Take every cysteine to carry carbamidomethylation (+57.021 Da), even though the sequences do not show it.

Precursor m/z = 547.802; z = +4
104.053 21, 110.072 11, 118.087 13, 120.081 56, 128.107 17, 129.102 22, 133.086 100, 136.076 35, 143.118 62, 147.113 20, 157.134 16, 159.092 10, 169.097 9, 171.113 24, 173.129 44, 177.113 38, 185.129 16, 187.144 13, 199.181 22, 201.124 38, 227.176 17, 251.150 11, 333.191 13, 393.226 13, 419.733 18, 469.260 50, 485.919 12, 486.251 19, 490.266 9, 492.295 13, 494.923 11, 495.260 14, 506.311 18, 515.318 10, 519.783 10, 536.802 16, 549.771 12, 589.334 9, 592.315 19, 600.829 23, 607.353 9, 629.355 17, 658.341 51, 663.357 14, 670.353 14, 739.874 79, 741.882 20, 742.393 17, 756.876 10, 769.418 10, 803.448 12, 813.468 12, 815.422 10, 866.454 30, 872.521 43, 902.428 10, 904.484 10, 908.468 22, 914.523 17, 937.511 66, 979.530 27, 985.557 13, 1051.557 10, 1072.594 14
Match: VTLAAHLPAEFTPAVHASLDK (confidence 90%)
Mods: none
Monoisotopic mass: 2187.1688 Da
Matched intensity: 29%
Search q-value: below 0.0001
Protein: Hemoglobin subunit alpha (HBA1, P69905)
Taxon: Homo sapiens
Peptide ends: one end was not made by the enzyme
Order not shown by the fragments: V1-T2, L3-L7, P8-F11, P13-A14, H16-D20
Identified fragments: 147.113 is y1 | 670.353 is y6 | 769.418 is y7 | 937.511 is y9 | 469.260 is y9++ | 519.783 is y10++ | 741.882 is y14++ | 494.923 is y14+++ | 663.357 is y19+++ | 201.124 is b2 | 129.102 is y1-H2O | 173.129 is a2 | 393.226 is internal-LAAH | 110.072 is immonium H | 120.081 is immonium F | 495.260 is y14+++ 13C

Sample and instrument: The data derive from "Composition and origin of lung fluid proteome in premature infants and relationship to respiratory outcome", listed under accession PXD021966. Species of origin: Homo sapiens. Conditions of this sample: material: tracheal aspirate; clinical group: intubated premature infant with lung injury. Protease: trypsin. The fragmentation method was HCD, and the measurements were made on Q Exactive.